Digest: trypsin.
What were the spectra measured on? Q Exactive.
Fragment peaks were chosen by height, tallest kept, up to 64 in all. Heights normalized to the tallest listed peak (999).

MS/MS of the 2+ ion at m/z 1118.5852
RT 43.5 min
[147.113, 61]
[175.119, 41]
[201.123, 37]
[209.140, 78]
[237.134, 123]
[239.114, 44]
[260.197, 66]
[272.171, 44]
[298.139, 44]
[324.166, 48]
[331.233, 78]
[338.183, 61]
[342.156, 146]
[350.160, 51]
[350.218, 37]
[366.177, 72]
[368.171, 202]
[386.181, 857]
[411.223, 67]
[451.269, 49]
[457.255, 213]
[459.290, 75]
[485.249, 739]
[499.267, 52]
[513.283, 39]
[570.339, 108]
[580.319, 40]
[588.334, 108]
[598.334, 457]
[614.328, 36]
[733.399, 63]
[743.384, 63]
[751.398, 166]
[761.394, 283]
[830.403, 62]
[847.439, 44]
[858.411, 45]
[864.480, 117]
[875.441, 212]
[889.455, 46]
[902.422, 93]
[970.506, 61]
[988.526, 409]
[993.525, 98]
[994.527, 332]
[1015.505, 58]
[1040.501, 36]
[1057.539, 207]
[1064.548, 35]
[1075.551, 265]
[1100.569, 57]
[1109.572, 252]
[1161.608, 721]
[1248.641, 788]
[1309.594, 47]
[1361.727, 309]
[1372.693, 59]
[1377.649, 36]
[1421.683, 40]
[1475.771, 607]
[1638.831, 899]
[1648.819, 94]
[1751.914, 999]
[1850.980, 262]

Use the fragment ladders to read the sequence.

At charge 2+, a precursor m/z of 1118.5852 gives a neutral mass of 2235.156 Da.

Beginning at water plus a proton (19.018), read the y ions from the C-terminus:
y1 147.113: +128.095 = K
y2 260.197: +113.084 = L/I
y3 331.233: +71.036 = A
y4 459.290: +128.057 = Q
y5 588.334: +129.044 = E
y6 751.398: +163.064 = Y
y7 864.480: +113.082 = L/I
y8 993.525: +129.045 = E
y9 1064.548: +71.023 = A
y10 1161.608: +97.060 = P
y11 1248.641: +87.033 = S
y12 1361.727: +113.086 = L/I
y13 1475.771: +114.044 = N
y14 1638.831: +163.060 = Y
y15 1751.914: +113.083 = L/I
y16 1850.980: +99.066 = V
Last y -> MH+ (whole peptide): 385.18 = a gap that this step does not resolve

In the b series, reading runs from the N-terminus and begins at a proton (1.007):
b? 386.181: +385.174 = a gap that this step does not resolve
b? 485.249: +99.068 = V
b? 598.334: +113.085 = L/I
b? 761.394: +163.060 = Y
b? 875.441: +114.047 = N
b? 988.526: +113.085 = L/I
b? 1075.551: +87.025 = S
b? 1372.693: +297.142 = a gap that this step does not resolve

So far the sequence reads <gap 385.174>VLYNLSPAELYEQALK, with masses in place of the unread parts. Any L could be I.

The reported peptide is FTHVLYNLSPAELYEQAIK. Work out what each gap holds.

FTH accounts for the 385.174 gap (calc. 385.175).
Peptide mass: 2235.158 Da (calculated).

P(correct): 0.99
Peak labels: 147.113 y_1, 260.197 y_2, 331.233 y_3, 459.290 y_4, 588.334 y_5, 751.398 y_6, 864.480 y_7, 993.525 y_8, 1064.548 y_9, 1161.608 y_10, 1248.641 y_11, 1361.727 y_12, 1475.771 y_13, 1638.831 y_14, 1751.914 y_15, 1850.980 y_16, 994.527 y_17(2+), 386.181 b_3, 485.249 b_4, 598.334 b_5, 761.394 b_6, 875.441 b_7, 988.526 b_8, 1075.551 b_9, 1372.693 b_12, 743.384 b_13(2+), 1648.819 b_14, 368.171 b_3-H2O, 580.319 b_5-H2O, 858.411 b_7-NH3, 970.506 b_8-H2O, 1057.539 b_9-H2O, 457.255 a_4, 570.339 a_5, 733.399 a_6, 847.439 a_7, 1109.572 precursor-H2O(2+), 201.123 int(LS), 209.140 int(HV-CO), 237.134 int(HV), 239.114 int(TH), 298.139 int(PAE), 338.183 int(THV), 350.218 int(HVL), 411.223 int(PAEL), 451.269 int(THVL), 513.283 int(HVLY)